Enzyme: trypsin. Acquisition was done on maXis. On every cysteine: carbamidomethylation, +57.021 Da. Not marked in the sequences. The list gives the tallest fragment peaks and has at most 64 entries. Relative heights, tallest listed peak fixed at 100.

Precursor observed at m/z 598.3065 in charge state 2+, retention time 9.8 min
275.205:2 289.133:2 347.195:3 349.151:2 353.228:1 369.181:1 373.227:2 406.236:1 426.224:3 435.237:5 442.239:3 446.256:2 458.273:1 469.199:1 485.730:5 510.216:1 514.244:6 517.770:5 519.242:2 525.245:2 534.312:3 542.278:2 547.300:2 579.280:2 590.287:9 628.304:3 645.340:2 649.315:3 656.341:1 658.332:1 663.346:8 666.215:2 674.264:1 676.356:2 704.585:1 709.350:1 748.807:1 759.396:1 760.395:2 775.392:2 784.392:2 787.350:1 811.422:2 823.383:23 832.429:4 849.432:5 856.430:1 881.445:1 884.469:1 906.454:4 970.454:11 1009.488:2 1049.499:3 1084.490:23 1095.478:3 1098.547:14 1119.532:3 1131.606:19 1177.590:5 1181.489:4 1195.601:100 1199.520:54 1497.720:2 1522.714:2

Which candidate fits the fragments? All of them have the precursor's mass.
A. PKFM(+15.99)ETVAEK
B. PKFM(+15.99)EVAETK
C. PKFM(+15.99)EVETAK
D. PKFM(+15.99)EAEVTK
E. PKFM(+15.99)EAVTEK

Option A.

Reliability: near certain
Fragment matches: 347.195 y3, 373.227 b3, 446.256 y4, 485.730 y8 2+, 525.245 b9 2+, 547.300 y5, 658.332 y6-H2O, 676.356 y6, 823.383 y7, 849.432 b7, 906.454 y8-CH4SO, 970.454 y8, 1049.499 b9, 1098.547 y9, 1195.601 precursor